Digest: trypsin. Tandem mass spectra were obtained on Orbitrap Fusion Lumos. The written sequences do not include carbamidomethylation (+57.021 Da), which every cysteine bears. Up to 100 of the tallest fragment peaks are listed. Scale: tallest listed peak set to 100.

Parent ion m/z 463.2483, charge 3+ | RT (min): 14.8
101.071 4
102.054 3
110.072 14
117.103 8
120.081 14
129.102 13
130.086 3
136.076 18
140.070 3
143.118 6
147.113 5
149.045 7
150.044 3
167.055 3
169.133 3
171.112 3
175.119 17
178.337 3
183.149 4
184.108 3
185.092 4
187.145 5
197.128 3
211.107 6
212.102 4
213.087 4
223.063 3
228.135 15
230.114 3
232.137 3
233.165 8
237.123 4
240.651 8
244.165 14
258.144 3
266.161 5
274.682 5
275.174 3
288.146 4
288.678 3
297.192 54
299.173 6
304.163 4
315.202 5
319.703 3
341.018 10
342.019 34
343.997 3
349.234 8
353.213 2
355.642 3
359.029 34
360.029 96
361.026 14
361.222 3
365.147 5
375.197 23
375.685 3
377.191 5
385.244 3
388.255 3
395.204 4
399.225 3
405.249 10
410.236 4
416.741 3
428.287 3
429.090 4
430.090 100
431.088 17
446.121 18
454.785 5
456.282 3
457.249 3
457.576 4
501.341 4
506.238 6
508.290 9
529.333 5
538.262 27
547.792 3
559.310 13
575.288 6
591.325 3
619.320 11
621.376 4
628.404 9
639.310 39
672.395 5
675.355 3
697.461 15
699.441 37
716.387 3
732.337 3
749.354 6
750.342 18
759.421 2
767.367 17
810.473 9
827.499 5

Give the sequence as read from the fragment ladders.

Converting the precursor at m/z 463.2483 (3+) to neutral mass gives 1386.723 Da.

We read the y series from the C-terminus, starting from water plus a proton (19.018):
y1 175.119: +156.101 = R
y2 304.163: +129.044 = E
y3 375.197: +71.034 = A
y4 538.262: +163.065 = Y
y5 639.310: +101.048 = T
y6 767.367: +128.057 = Q
Taking the last y ion from MH+ leaves 620.36 = a gap of unknown composition

b ions read from the N-terminal end; the starting point is a proton (1.007):
b2 266.161: +265.154 = a mass that would fit H + K
b3 395.204: +129.043 = E
b4 508.290: +113.086 = L/I
b5 621.376: +113.086 = L/I

What the steps support is [265.154]ELLQTYAER; they leave the rest open. L is written for L/I.

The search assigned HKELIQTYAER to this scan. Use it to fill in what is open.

265.154 = HK (calculated 265.154)
The peptide's calculated mass is 1386.726 Da.

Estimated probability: 99%
Identified fragments:
mz,ion
175.119,y1
304.163,y2
375.197,y3
538.262,y4
639.310,y5
767.367,y6
266.161,b2
395.204,b3
508.290,b4
621.376,b5
749.354,y6-H2O
750.342,y6-NH3
377.191,b3-H2O
416.741,b7-H2O(2+)
457.249,prec-H2O(3+)
457.576,prec-NH3(3+)
456.282,internal-LIQT
101.071,imm(Q)
102.054,imm(E)
110.072,imm(H)
136.076,imm(Y)
Probably mixed in: VQAVTLAPK (2+, m/z 463.79): y1 147.113, b2 228.135, y2 244.165, b3 299.173, y3 315.202, y4 428.287, y5 529.333, y6 628.404, y7 699.441, y8 827.499